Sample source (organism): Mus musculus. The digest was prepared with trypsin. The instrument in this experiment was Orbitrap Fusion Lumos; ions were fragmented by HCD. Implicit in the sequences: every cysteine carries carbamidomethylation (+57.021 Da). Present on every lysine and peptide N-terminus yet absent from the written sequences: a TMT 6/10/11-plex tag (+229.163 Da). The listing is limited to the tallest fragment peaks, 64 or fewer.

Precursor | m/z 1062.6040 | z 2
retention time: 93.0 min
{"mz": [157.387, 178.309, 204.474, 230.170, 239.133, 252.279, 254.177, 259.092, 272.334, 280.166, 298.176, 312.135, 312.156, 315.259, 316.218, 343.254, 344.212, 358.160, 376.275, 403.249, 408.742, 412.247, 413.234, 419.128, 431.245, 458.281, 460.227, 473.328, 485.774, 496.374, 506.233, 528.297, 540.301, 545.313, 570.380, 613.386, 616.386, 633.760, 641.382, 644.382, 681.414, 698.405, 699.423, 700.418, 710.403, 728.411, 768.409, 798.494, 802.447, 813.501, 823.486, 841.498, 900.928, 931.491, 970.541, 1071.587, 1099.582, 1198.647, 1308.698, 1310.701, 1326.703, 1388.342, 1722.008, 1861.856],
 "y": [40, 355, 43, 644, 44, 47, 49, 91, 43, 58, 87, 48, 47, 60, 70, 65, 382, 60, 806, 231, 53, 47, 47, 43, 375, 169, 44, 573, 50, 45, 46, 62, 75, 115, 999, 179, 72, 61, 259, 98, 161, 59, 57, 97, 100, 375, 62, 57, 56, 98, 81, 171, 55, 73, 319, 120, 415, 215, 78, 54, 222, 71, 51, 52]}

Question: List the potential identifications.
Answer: NSPLSIEEVQVEPPK
Confidence: confident, 99%

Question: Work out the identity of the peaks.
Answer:
ion	m/z
intact tag	230.17
EE internal	259.09
SPL-H2O internal	280.17
SPL internal	298.18
a1	316.22
b1	344.21
EEV internal	358.16
y1	376.28
a2	403.25
b2-H2O	413.23
b2	431.25
y2	473.33
b3	528.30
PLSIE internal	540.30
y3	570.38
a4	613.39
b4	641.38
y4-H2O	681.41
y4	699.42
a5	700.42
b5-H2O	710.40
b5	728.41
y5	798.49
a6	813.50
b6-H2O	823.49
b6	841.50
b7	970.54
a8	1071.59
b8	1099.58
b9	1198.65
b10-H2O	1308.70
b10	1326.70